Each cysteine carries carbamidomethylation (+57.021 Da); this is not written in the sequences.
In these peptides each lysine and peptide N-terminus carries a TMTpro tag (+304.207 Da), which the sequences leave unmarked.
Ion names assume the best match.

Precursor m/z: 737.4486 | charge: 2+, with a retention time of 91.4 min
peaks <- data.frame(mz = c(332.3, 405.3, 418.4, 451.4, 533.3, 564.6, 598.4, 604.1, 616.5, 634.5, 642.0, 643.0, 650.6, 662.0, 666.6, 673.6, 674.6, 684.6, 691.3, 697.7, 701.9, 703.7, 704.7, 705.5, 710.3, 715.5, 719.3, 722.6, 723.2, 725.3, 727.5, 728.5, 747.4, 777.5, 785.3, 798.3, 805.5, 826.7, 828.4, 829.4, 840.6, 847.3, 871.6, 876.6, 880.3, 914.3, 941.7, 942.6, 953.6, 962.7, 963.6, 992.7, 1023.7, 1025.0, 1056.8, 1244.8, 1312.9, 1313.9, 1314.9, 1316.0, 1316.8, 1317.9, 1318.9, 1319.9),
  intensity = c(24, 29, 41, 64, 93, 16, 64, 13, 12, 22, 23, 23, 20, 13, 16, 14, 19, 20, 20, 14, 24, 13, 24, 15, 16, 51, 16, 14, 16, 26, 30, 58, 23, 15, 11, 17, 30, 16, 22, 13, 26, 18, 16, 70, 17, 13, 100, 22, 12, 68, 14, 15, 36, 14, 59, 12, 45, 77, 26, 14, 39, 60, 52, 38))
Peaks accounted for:
b1 418.4
y1 451.4
b2 533.3
y2 598.4
b3-H2O 616.5
b3 634.5
y3 727.5
p-H2O++ 728.5
b4 747.4
y4 840.6
b5 876.6
y5 941.7
y5 iso1 942.6
b6 1023.7
y6 1056.8
Likeliest peptide: LDTLEFK
Confidence: high
Calculated monoisotopic mass: 1472.8736 Da | Share of listed intensity explained: 38% | Backbone bonds with an ion: 6 of 6 | Source protein: Lysine-specific demethylase RSBN1L (RSBN1L, Q6PCB5) | Residues: 340-346 | Neutral mass: 1472.883 Da | Residues the ladder does not order: none

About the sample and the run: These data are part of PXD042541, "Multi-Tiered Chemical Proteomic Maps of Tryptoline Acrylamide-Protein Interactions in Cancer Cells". organism=Homo sapiens. Recorded for this sample: strain: Ramos; material: cells. Protein digestion was performed with trypsin. Acquired with CID fragmentation. Fragments were measured at unit resolution, so match them within 0.5 m/z.